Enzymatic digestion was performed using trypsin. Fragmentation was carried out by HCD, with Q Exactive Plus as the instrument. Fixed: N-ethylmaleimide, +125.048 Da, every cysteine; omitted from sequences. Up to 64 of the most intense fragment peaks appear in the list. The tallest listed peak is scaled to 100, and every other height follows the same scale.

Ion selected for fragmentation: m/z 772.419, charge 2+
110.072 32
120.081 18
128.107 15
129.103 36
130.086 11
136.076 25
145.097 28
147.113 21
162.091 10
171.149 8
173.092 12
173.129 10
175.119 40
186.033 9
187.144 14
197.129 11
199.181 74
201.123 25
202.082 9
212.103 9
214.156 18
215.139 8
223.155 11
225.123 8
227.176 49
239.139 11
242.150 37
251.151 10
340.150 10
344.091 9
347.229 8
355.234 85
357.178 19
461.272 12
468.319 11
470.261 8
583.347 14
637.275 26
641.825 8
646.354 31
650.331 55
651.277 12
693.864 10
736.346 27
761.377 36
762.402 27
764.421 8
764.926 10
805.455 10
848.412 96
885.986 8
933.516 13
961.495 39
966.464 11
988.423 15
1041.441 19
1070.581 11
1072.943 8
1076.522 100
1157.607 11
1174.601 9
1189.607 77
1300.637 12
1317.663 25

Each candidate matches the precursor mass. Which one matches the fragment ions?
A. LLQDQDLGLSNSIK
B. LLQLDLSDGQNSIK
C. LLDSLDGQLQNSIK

Option B: LLQLDLSDGQNSIK. Matched b and y ions stand at 8 for A, 14 for B and 5 for C.

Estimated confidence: firm, 99%
Ion assignments: 147.11 y1, 347.23 y3, 461.27 y4, 646.35 y6, 761.38 y7, 848.41 y8, 961.50 y9, 1076.52 y10, 1189.61 y11, 1317.66 y12, 227.18 b2, 355.23 b3, 468.32 b4, 583.35 b5, 129.10 y1-H2O, 130.09 y1-NH3, 1300.64 y12-NH3, 650.33 y12-H2O++, 199.18 a2, 173.13 int LS-CO, 201.12 int LS, 202.08 int NS, 214.16 int LQ-CO, 242.15 int LQ, 357.18 int QLD, 470.26 int LQLD